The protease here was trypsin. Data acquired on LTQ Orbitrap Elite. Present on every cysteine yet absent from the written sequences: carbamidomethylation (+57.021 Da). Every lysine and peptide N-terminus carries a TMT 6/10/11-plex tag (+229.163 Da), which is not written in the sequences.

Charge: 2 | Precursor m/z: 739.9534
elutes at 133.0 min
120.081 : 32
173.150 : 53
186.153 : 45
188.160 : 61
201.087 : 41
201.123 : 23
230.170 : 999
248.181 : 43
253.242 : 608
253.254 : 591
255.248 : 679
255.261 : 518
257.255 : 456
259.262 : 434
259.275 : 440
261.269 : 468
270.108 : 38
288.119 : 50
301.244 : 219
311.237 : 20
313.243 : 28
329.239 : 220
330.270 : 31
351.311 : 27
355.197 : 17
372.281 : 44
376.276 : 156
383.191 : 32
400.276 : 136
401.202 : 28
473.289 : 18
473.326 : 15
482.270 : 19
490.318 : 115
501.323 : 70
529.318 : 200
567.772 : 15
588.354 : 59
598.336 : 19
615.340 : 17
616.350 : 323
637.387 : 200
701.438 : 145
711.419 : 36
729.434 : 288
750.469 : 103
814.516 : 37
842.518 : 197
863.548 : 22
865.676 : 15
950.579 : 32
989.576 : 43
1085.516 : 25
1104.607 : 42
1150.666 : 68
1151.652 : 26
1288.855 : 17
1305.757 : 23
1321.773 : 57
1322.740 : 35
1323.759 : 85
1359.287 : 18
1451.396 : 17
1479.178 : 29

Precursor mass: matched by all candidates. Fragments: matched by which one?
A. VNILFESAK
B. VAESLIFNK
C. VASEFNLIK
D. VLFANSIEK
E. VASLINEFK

B. Number of matched b and y ions: 3 for A, 13 for B, 6 for C, 3 for D and 4 for E.

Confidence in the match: 99%
Matched peaks: immonium F 120.081; tag ion 230.170; int AES-H2O 270.108; int AES 288.119; a1 301.244; b1 329.239; a2 372.281; y1 376.276; b2 400.276; int AESL 401.202; y2-NH3 473.289; y2 490.318; a3 501.323; b3 529.318; a4 588.354; b4-H2O 598.336; b4 616.350; y3 637.387; a5 701.438; b5-H2O 711.419; b5 729.434; y4 750.469; b6 842.518; y5 863.548; y6 950.579; y8 1150.666